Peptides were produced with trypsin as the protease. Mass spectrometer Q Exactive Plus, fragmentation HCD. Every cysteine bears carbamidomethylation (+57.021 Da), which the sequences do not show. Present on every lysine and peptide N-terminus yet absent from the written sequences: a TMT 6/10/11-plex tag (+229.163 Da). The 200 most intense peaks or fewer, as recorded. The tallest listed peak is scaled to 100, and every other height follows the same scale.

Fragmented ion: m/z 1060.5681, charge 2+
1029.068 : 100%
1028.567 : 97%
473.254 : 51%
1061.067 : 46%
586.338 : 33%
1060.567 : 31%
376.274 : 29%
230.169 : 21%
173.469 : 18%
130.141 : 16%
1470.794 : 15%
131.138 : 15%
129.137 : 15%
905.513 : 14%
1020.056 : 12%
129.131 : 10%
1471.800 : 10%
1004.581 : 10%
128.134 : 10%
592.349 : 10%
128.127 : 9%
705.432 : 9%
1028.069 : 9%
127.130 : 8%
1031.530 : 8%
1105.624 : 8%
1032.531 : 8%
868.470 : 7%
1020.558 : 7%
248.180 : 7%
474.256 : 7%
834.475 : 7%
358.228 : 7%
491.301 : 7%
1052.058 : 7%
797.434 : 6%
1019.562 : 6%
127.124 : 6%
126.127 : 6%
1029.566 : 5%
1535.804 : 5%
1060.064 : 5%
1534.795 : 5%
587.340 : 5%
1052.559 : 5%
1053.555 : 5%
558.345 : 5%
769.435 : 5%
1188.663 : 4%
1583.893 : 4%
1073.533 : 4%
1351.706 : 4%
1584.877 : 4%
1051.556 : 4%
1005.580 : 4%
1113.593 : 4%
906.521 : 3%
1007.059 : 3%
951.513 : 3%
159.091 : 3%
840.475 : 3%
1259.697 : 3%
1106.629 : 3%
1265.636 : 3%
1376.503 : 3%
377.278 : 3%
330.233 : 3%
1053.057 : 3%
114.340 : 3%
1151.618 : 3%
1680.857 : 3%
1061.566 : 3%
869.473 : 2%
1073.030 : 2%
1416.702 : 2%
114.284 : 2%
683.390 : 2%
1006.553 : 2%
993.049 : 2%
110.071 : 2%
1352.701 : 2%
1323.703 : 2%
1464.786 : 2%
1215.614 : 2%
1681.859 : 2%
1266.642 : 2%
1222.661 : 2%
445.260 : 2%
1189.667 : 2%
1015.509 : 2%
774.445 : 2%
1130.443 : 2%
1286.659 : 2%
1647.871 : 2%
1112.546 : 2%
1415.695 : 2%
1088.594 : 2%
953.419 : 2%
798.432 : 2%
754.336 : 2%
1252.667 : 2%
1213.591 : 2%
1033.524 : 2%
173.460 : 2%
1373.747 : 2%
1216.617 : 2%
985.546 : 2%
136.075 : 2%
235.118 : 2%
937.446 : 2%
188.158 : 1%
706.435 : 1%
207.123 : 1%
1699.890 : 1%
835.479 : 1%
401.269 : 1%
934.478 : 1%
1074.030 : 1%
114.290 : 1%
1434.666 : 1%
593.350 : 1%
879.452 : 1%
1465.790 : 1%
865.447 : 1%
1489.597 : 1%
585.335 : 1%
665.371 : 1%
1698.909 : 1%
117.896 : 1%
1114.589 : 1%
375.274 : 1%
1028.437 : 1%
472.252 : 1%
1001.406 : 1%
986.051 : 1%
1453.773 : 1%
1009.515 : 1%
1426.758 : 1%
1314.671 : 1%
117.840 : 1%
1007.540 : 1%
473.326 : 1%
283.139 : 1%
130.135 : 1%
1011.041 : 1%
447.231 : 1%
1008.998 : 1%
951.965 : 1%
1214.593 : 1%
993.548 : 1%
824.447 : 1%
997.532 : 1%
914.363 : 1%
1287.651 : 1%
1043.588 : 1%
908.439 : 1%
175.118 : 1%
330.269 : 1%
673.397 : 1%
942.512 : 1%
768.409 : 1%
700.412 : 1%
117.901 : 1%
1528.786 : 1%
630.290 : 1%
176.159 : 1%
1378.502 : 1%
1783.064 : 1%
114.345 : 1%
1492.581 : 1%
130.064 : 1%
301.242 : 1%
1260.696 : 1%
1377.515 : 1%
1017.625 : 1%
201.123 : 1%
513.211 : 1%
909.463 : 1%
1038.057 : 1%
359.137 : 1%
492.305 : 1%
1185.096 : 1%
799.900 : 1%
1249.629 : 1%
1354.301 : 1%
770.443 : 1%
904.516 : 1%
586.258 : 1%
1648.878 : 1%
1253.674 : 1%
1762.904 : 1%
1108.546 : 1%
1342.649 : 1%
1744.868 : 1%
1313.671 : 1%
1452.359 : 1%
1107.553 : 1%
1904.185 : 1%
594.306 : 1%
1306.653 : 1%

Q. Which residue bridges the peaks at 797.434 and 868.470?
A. A difference of 71.036 is observed; it matches alanine (A), residue mass 71.037.

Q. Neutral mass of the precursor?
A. (m/z − 1.00728) × 2 = 2119.122 Da.

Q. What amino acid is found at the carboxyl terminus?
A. It is lysine (K).

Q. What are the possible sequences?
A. QDLPNAM(ox)TVAEITDK
Estimated confidence: 99%

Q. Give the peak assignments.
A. y1 = 376.274, y2 = 491.301, y3 = 592.349, y4 = 705.432, y5 = 834.475, y6 = 905.513, y7 = 1004.581, y8 = 1105.624, y9 = 1252.667, y10 = 1323.703, y12 = 1534.795, y13 = 1647.871, y13++ = 824.447, y14 = 1762.904, b1 = 358.228, b2 = 473.254, b3 = 586.338, b4 = 683.390, b5 = 797.434, b6 = 868.470, b7 = 1015.509, b9 = 1215.614, b10 = 1286.659, b11 = 1415.695, b12 = 1528.786, b14 = 1744.868, y8-NH3 = 1088.594, y9-CH4SO = 1188.663, y10-CH4SO = 1259.697, y11-CH4SO = 1373.747, y12-CH4SO = 1470.794, y14-CH4SO = 1698.909, b7-CH4SO = 951.513, b8-CH4SO = 1052.559, b9-CH4SO = 1151.618, b10-CH4SO = 1222.661, b11-CH4SO = 1351.706, b12-CH4SO = 1464.786, b14-CH4SO = 1680.857, a1 = 330.233, a2 = 445.260, a3 = 558.345, a5 = 769.435, a6 = 840.475, precursor-CH4SO++ = 1028.567, precursor-H2O++ = 1051.556, precursor-NH3++ = 1052.058, precursor++ = 1060.567, int. TV = 201.123, int. PNA = 283.139, int. PNAM(ox)TV = 630.290, intact tag = 230.169, reporter ion = 126.127, reporter ion = 127.124, reporter ion = 127.130, reporter ion = 128.127, reporter ion = 128.134, reporter ion = 129.131, reporter ion = 129.137, reporter ion = 130.135, reporter ion = 130.141, reporter ion = 131.138, y1 isotope = 377.278, b2 isotope = 474.256, y2 isotope = 492.305, b3 isotope = 587.340, y3 isotope = 593.350, y4 isotope = 706.435, a5 isotope = 770.443, b5 isotope = 798.432, y5 isotope = 835.479, b6 isotope = 869.473, y6 isotope = 906.521, y7 isotope = 1005.580, precursor-CH4SO++ isotope = 1029.068, precursor-CH4SO++ 2nd isotope = 1029.566, b8-CH4SO isotope = 1053.555, precursor++ isotope = 1061.067, precursor++ 2nd isotope = 1061.566, y8 isotope = 1106.629, y9-CH4SO isotope = 1189.667, b9 isotope = 1216.617, y9 isotope = 1253.674, y10-CH4SO isotope = 1260.696, b11-CH4SO isotope = 1352.701, b11 isotope = 1416.702, b12-CH4SO isotope = 1465.790, y12-CH4SO isotope = 1471.800, y12 isotope = 1535.804, y13 isotope = 1648.878, b14-CH4SO isotope = 1681.859

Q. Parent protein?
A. ADP-ribosylation factor (CTHT_0058060, G0SCQ5, Chaetomium thermophilum), residues 131 to 145.

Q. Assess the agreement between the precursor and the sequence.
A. The theoretical value, m/z 1060.5691, yields a relative error of -1.0 ppm.